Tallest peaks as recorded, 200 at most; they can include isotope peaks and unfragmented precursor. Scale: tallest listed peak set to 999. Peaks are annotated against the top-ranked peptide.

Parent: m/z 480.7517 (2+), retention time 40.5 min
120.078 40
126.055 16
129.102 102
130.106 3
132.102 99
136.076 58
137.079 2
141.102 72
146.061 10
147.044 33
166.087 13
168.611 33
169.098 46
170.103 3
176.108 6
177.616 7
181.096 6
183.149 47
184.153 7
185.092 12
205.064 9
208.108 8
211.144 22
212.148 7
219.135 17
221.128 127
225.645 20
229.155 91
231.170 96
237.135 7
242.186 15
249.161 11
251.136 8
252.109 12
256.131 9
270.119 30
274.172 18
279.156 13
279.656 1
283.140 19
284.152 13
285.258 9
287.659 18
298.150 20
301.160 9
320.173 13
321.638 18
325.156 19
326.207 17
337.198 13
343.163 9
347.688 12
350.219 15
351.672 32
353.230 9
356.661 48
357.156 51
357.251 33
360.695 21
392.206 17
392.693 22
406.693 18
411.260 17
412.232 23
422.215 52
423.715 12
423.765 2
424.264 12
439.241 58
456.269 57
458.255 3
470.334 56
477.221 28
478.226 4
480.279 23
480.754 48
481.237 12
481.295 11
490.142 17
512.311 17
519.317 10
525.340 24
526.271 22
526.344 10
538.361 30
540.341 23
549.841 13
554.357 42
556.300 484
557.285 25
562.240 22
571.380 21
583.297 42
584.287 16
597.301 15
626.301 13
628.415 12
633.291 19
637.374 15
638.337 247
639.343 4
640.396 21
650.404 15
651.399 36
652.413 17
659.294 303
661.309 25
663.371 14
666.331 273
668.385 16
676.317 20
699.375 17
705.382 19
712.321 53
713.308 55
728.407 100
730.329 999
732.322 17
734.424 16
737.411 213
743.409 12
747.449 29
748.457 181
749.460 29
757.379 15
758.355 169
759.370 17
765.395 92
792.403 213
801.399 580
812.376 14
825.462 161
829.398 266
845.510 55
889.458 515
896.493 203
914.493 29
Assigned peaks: 132.102 (y(1) +L); 231.170 (y(2) +V); 705.382 (y(6)); 792.403 (y(7) +S); 889.458 (y(8) +P); 169.098 (b(2) +AP); 256.131 (b(3) +S); 412.232 (b(4) +R); 526.271 (b(5) +N); 583.297 (b(6) +G); 730.329 (b(7) +M(ox)); 829.398 (b(8) +V); 728.407 (y(7)-CH4SO); 825.462 (y(8)-CH4SO); 666.331 (b(7)-CH4SO); 712.321 (b(7)-H2O); 713.308 (b(7)-NH3); 356.661 (b(7)-H2O++); 357.156 (b(7)-NH3++); 812.376 (b(8)-NH3); 406.693 (b(8)-NH3++); 141.102 (a(2)); 480.754 (p++); 659.294 (int(PSRNGM(ox))); 170.103 (b(2) isotope)
Best match: APSRNGM(ox)VL, probability 0.99
Calculated monoisotopic mass: 959.4859 Da
Precursor error: +3.1 ppm
Cleavages seen: 8 of 8
Organism: Homo sapiens
Precursor neutral mass: 959.489 Da
Stretches of unproven order: none

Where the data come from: The sample under study is from Homo sapiens. Sample conditions: strain: C1R.B*07:02; material: B-lymphoblastoid cells; genotype: transfected with HLA-B*07:02; treatment: uninfected; extract: HLA class I peptides immunopurified with W6/32 antibody; fraction: pool 4. Prep note: protease digestion skipped. Instrument for these spectra: Q Exactive.